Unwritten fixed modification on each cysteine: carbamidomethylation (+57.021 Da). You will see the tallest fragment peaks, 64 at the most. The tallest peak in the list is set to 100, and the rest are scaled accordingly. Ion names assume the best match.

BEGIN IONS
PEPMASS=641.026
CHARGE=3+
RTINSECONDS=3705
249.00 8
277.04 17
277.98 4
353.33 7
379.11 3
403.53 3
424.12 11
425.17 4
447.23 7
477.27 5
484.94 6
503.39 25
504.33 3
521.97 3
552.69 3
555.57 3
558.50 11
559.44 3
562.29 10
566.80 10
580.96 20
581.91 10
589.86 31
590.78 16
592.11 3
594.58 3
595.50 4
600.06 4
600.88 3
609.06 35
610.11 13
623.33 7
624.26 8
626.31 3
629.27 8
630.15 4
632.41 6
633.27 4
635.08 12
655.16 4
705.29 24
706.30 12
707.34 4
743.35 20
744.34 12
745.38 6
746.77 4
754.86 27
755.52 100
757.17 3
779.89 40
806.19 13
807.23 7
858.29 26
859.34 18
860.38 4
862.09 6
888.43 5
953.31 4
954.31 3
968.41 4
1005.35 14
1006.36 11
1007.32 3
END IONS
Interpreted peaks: 705.29 y6, 806.19 y7, 953.31 y8, 589.86 y11++, 743.35 b7, 968.41 b10, 484.94 b10++, 558.50 b11++, 609.06 b12++, 626.31 b6-H2O, 635.08 prec-H2O+++, 706.30 y6 M+1, 744.34 b7 M+1, 807.23 y7 M+1, 954.31 y8 M+1
Interpretation: KVVIFGVPGAFTPTCSLK
Confidence: 0.90
Modified residues: only the fixed ones
Formula: C90H145N21O23S
Explained intensity: 28%
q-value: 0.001

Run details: The sample was digested using trypsin. MS2 fragmentation method: CID. MS2 resolution: low (0.5 m/z tolerance).